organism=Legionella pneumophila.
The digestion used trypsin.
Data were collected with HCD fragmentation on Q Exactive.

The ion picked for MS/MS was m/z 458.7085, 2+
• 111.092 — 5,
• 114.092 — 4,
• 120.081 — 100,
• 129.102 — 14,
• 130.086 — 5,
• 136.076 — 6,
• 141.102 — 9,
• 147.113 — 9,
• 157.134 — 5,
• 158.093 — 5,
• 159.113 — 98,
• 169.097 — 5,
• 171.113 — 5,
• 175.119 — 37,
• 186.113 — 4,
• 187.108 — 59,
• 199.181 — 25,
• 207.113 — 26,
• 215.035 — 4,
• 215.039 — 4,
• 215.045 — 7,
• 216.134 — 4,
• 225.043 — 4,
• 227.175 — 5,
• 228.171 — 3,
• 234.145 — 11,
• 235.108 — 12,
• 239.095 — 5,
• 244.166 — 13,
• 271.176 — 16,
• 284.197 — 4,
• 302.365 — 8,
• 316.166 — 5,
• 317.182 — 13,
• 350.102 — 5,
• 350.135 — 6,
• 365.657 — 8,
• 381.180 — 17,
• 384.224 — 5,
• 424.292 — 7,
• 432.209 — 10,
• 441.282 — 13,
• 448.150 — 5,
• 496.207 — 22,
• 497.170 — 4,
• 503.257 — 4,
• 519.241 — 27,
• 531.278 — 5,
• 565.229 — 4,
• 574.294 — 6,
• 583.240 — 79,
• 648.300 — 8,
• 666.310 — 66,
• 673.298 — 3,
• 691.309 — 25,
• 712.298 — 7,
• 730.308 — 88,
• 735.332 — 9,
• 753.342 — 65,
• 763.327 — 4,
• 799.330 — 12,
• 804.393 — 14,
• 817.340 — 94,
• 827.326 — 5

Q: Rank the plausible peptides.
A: VSFSDM(+15.99)SK
Assignment confidence: very high, 99%
Alternative assignments: none

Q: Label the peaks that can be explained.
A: 120.08 imm(F) | 129.10 y1-H2O+ | 130.09 y1-NH3+ | 147.11 y1+ | 159.11 a2+ | 169.10 b2-H2O+ | 187.11 b2+ | 207.11 int SF-CO | 216.13 y2-H2O+ | 234.15 y2+ | 235.11 int SF | 316.17 b3-H2O+ | 317.18 y3-CH4SO+ | 350.10 int SDM(+15.99) | 350.14 int FSD | 365.66 y6++ | 381.18 y3+ | 432.21 y4-CH4SO+ | 496.21 y4+ | 497.17 int FSDM(+15.99) | 519.24 y5-CH4SO+ | 565.23 y5-H2O+ | 583.24 y5+ | 666.31 y6-CH4SO+ | 712.30 y6-H2O+ | 730.31 y6+ | 753.34 y7-CH4SO+ | 799.33 y7-H2O+ | 817.34 y7+

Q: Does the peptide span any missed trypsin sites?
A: No, none.

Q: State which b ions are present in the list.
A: b2.

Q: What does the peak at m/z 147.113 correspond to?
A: The identity of the m/z 147.113 peak is y1+: the last residue (K), charge 1+.

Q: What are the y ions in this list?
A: y1, y2, y3, y4, y5, y6 and y7.